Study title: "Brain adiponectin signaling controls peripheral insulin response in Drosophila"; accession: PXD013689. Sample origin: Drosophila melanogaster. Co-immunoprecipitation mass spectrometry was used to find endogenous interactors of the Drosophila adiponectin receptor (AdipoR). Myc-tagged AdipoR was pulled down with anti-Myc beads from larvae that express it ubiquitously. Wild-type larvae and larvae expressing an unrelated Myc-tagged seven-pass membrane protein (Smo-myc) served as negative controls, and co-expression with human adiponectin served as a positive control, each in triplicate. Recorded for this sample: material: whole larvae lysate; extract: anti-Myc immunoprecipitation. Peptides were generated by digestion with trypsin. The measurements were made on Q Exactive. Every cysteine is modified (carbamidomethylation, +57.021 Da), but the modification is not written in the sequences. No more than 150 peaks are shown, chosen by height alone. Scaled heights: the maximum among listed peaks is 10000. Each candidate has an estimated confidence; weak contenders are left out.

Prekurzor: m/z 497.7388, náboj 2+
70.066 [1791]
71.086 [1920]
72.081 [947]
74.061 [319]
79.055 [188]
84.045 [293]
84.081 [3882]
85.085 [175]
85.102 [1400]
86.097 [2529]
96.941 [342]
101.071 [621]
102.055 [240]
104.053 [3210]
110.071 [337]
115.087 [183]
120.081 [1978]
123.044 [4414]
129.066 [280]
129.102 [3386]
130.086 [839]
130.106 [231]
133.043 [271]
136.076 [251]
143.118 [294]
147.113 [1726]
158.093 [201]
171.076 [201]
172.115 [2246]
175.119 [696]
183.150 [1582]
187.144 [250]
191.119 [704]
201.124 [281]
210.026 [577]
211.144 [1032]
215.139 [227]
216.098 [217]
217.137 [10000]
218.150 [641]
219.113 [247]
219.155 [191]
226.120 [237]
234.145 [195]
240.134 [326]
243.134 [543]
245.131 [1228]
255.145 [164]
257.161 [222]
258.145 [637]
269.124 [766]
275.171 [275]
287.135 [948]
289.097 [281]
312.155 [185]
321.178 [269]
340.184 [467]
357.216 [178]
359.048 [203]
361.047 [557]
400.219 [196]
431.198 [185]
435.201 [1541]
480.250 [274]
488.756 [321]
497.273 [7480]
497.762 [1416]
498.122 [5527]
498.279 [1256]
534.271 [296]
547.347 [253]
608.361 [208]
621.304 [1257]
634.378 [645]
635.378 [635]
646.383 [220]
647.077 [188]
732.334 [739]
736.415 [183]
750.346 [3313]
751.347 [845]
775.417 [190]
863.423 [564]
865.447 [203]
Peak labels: y1 (147.113), y2 (275.171), y3 (435.201), y4 (534.271), y5 (621.304), y6 (750.346), y7 (863.423), b2 (245.131), y1-H2O (129.102), y1-NH3 (130.086), y2-H2O (257.161), y2-NH3 (258.145), y6-H2O (732.334), a2 (217.137), internal IE-CO (215.139), internal IE (243.134), internal CQ (289.097), immonium V (72.081), immonium E-H2O (84.045), immonium K-NH3 (84.081), immonium L/I (86.097), immonium Q (101.071), immonium E (102.055), immonium M (104.053), immonium C(cam) (133.043), immonium K-NH3 isotope (85.085), y1-H2O isotope (130.106), y6 isotope (751.347)
Proposed peptides:
  MIESVCQK (prob. 99%)
Modifications: only the fixed ones; Molecular formula: C40H71N11O14S2; Precursor error: +0.7 ppm; Matched intensity: 46%; Backbone bonds with an ion: 7 of 7; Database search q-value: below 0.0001; From protein: TRPL translocation defect protein 14 (Ttd14, Q7K556); Protein positions: 255-262; Species: Drosophila melanogaster